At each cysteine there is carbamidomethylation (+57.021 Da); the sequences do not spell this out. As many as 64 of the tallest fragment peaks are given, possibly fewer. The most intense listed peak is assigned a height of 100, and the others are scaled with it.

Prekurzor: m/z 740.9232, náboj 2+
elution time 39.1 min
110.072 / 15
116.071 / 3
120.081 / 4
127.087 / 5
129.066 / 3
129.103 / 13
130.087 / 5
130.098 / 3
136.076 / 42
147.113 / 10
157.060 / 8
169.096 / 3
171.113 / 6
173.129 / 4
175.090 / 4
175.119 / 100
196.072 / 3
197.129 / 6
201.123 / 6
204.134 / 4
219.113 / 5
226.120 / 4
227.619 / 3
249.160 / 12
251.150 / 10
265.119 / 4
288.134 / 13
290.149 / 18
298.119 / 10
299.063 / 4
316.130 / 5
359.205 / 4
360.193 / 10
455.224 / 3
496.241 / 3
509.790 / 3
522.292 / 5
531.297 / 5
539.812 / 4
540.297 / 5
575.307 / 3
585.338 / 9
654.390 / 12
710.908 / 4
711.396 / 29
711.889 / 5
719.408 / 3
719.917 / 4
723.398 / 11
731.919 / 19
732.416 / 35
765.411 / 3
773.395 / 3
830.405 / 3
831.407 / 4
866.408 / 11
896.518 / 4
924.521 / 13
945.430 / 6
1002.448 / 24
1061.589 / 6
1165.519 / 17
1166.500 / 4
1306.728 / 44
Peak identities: 175.12 y1 +R | 585.34 y5 | 539.81 y9++ | 219.11 b2 +AF | 290.15 b3 +A | 540.30 b5 +LH | 896.52 b8 +TVR | 1306.73 b12 | 924.52 y8-NH3 | 1061.59 y9-NH3 | 531.30 y9-NH3++ | 522.29 b5-H2O | 731.92 parent-H2O++ | 732.42 parent-NH3++ | 173.13 TV-CO internal | 197.13 PV internal | 201.12 TV internal | 251.15 LH internal | 110.07 imm. H | 120.08 imm. F
Proposed sequence: AFALHTVRPVVDR
Confidence in the match: confident
PTMs: none | Molecular formula: C67H109N21O17 | Monoisotopic mass: 1479.8310 Da | Mass error: +0.6 ppm | Backbone bonds with an ion: 6 of 12 | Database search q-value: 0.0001 | Protein match: Oxidoreductase, zinc-binding dehydrogenase family (MXAN_2314, Q1D9Y9) | Organism: Myxococcus xanthus | Stretches of unproven order: A1-F2, T6-R8, P9-D12

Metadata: Sample from Myxococcus xanthus DK 1622. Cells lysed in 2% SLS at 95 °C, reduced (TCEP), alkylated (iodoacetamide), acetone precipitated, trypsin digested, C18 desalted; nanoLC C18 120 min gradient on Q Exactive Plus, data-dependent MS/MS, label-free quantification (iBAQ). The sample: strain: DK1622 derivative. The peptides come from proteins digested with trypsin.